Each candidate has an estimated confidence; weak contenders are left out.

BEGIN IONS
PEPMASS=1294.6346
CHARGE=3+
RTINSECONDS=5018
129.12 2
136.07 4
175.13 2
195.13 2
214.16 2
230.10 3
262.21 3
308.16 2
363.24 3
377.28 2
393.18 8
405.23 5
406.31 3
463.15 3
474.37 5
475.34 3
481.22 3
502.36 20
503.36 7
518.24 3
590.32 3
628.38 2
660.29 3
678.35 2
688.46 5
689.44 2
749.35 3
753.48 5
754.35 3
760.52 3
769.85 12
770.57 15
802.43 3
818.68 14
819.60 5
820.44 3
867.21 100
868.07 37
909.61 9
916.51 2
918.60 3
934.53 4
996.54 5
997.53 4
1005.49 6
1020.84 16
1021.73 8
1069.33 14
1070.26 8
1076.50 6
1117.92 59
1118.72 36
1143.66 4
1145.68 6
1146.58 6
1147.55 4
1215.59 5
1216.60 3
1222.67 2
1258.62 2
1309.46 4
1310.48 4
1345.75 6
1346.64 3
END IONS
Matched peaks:
175.13,y1+ +R
262.21,y2+ +S
363.24,y3+ +T
688.46,y6+ +PVE
918.60,y8+ +TE
1215.59,y11+ +PIS
769.85,y14++ +PPE
818.68,y15++ +P
867.21,y16++ +P
1020.84,y19++ +PPL
1069.33,y20++ +P
1117.92,y21++ +P
678.35,b7+
749.35,b8+ +A
934.53,b10+ +AN
1076.50,b12+ +AA
474.37,y4-H2O+
518.24,b5-H2O+
660.29,b7-H2O+
802.43,b9-H2O+
916.51,b10-H2O+
689.44,y6+ isotope
1216.60,y11+ isotope
Plausible peptides:
  SMTSEAAAANAAAAATEEPPPPLPPPPEPISTEPVETSR (confidence 0.99)
Mods: none | Formula: C167H265N43O61S | Calculated mass: 3880.8677 Da | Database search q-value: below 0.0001 | Neutral mass: 3880.882 Da | Residues the ladder does not order: S1-A7, A9-N10, A13-E18, P21-L23, P26-E28, P29-S31, T32-E33, P34-E36

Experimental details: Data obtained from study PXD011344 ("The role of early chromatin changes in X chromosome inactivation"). The sample is from Mus musculus. Sample details: strain: TX1072 female embryonic stem cell line or derived clone; material: embryonic stem cell nuclear extract; extract: anti-FLAG immunoprecipitation, on-bead digest. Proteins were subjected to digestion with trypsin. Fragmentation by HCD; spectra measured on Orbitrap Fusion. Fragment tolerance: 0.5 m/z.